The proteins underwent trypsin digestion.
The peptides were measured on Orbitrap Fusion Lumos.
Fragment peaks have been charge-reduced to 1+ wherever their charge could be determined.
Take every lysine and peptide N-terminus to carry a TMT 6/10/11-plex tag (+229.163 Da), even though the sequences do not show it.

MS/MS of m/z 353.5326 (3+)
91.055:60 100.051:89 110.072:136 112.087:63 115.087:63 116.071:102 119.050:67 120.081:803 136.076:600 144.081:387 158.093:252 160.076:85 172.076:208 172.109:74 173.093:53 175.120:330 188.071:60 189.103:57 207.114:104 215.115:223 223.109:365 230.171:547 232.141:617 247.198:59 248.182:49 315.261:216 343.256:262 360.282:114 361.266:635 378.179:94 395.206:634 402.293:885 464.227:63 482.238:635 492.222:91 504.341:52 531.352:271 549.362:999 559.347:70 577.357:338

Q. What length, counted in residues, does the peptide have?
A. 7 residues in total.

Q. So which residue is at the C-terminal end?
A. Arginine, R.

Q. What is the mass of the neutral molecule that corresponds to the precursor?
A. (m/z − 1.00728) × 3 = 1057.576 Da.

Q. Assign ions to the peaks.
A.
mz,ion
112.087,imm(R-17)
120.081,imm(F)
136.076,imm(Y)
158.093,y1-17
175.120,y1
215.115,y2-17
230.171,tag ion
232.141,y2
315.261,a1
343.256,b1
378.179,y3-17
395.206,y3
402.293,a2
464.227,y4-18
482.238,y4
549.362,a3
559.347,b3-18
577.357,b3

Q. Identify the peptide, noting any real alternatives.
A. LSFSYGR - almost certain, 99%

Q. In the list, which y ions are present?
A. y1, y2, y3 and y4.